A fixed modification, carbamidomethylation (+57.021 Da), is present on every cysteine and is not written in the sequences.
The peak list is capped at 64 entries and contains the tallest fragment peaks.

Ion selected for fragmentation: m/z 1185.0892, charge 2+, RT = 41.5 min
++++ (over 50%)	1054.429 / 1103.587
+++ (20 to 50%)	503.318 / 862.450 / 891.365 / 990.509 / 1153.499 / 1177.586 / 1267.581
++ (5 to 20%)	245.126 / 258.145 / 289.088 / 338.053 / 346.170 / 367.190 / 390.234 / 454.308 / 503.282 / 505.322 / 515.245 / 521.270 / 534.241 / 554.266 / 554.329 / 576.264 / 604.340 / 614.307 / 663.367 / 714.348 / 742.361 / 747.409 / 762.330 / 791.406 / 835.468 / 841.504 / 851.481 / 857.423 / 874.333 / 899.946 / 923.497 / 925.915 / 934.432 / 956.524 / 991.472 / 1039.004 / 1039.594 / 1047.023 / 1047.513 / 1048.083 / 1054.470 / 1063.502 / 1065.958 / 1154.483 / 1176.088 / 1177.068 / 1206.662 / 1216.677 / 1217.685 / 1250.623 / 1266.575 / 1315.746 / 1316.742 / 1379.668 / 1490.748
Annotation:
- 762.330: y6
- 891.365: y7 +E
- 1054.429: y8 +Y
- 1153.499: y9 +V
- 1266.575: y10 +L
- 1379.668: y11 +L
- 1047.023: y17(2+)
- 390.234: b3 +YLL
- 503.318: b4 +L
- 791.406: b6 +CQ
- 862.450: b7 +A
- 990.509: b8 +Q
- 1103.587: b9 +L
- 1216.677: b10 +L
- 1315.746: b11 +V
- 258.145: y2-NH3
- 874.333: y7-NH3
- 1176.088: prec-H2O(2+)
- 1316.742: b11 13C
Assignment: YLLLCQAQLLVYENEDEQK 99%
Mods: only the fixed ones
Molecular formula: C105H165N25O35S
Mass error: +0.8 ppm
Explained intensity: 50%
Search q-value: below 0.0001
Protein: Pleckstrin homology domain-containing family O member 2 (Plekho2, Q8K124)
Position in protein: 40-58
Precursor neutral mass: 2368.164 Da

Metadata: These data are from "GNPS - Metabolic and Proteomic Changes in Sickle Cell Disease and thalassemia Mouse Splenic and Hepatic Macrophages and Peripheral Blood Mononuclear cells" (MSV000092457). Species of origin: Mus musculus. The study asks how macrophage metabolism and proteome are reprogrammed in two mouse models of beta-globin disorders: Berkeley sickle cell mice (Berk-ss) and beta-thalassemia mice (Hbbth3/+). Both are compared with background C57BL6/J mice. Spleen macrophages, liver macrophages and peripheral blood mononuclear cells were profiled by metabolomics and proteomics. Conditions of this sample: material: spleen macrophages; health: beta-thalassemia; genotype: Hbbth3/+ (heterozygous beta1/beta2 globin deletion). Enzyme used for proteolysis: trypsin. Spectra from timsTOF Pro 2.